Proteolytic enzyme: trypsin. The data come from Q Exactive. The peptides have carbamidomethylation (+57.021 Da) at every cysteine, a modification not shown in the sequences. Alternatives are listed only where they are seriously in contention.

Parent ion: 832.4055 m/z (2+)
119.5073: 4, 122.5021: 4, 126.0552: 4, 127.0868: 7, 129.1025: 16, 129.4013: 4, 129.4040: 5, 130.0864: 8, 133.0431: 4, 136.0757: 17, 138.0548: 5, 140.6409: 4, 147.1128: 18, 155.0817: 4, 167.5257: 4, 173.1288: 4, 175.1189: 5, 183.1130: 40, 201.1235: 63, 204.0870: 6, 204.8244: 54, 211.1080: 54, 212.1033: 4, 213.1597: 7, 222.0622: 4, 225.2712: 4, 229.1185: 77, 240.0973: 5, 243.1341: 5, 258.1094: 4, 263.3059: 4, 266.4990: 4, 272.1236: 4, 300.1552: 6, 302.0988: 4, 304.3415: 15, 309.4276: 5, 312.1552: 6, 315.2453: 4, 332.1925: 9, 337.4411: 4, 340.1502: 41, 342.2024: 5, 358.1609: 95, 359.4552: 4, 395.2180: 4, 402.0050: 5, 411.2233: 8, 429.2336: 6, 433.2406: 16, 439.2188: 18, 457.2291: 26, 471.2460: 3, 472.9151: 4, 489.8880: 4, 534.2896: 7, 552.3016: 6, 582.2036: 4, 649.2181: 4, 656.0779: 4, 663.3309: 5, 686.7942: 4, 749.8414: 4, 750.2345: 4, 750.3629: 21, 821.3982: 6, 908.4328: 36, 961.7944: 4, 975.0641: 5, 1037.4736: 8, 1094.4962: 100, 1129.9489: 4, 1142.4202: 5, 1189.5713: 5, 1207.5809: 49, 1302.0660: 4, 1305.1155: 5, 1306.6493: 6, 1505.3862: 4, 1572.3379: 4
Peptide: EVEVIGESASETTGQK
ID confidence: firm
Mods: none; Chemical formula: C68H114N18O30; Share of listed intensity explained: 68%; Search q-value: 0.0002; Residues whose order the peaks leave open: E1-V2, G14-Q15
Fragment matches:
129.1025,y1-H2O
130.0864,y1-NH3
147.1128,y1
201.1235,a2
211.1080,b2-H2O
213.1597,int(VI)
229.1185,b2
300.1552,int(IGE)
332.1925,y3
340.1502,b3-H2O
342.2024,int(EVI)
358.1609,b3
429.2336,a4
433.2406,y4
439.2188,b4-H2O
457.2291,b4
534.2896,y5
552.3016,b5-H2O
663.3309,y6
750.3629,y7
821.3982,y8
908.4328,y9
1037.4736,y10
1094.4962,y11
1189.5713,y12-H2O
1207.5809,y12
1306.6493,y13